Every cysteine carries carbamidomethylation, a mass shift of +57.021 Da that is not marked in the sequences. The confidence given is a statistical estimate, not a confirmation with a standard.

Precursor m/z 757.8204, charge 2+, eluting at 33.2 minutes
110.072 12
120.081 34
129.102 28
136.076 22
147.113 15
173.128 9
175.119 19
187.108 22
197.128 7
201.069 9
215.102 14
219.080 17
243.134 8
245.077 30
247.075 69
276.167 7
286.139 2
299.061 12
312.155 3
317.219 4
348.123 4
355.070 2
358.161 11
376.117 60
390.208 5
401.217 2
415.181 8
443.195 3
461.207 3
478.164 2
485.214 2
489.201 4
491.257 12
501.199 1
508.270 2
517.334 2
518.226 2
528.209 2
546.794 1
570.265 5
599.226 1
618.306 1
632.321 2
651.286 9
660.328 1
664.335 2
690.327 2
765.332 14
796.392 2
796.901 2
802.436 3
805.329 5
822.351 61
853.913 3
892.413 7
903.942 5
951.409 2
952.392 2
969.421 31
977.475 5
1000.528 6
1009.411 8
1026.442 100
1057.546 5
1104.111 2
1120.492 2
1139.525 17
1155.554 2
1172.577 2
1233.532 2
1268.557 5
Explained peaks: 175.119 = y1 | 276.167 = y2 | 390.208 = y3 | 491.257 = y4 | 651.286 = y5 | 765.332 = y6 | 822.351 = y7 | 969.421 = y8 | 485.214 = y8++ | 1026.442 = y9 | 1139.525 = y10 | 570.265 = y10++ | 1268.557 = y11 | 247.075 = b2 | 376.117 = b3 | 489.201 = b4 | 805.329 = y7-NH3 | 951.409 = y8-H2O | 952.392 = y8-NH3 | 1009.411 = y9-NH3 | 528.209 = b5-H2O | 219.080 = a2 | 348.123 = a3 | 461.207 = a4 | 243.134 = internal-EL | 245.077 = internal-DE | 358.161 = internal-DEL | 415.181 = internal-DELG | 120.081 = imm. F
Candidate peptides:
  MDELGFGNCTNTR: 99%
Elemental formula: C60H95N19O23S2 | Calculated monoisotopic mass: 1513.6290 Da | Share of listed intensity explained: 70% | Backbone bonds with an ion: 11 of 12 | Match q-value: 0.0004 | Neutral mass: 1513.626 Da | Order not fixed by the main ion series: M1-D2
Probable co-eluting peptide: DVEDGPTGLEQVEK (2+), giving 147.113 = y1 | 215.102 = b2 | 632.321 = y5 | 1000.528 = y9 | 1057.546 = y10 | 1172.577 = y11

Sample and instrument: Protease used: trypsin. Acquisition was done on Q Exactive HF.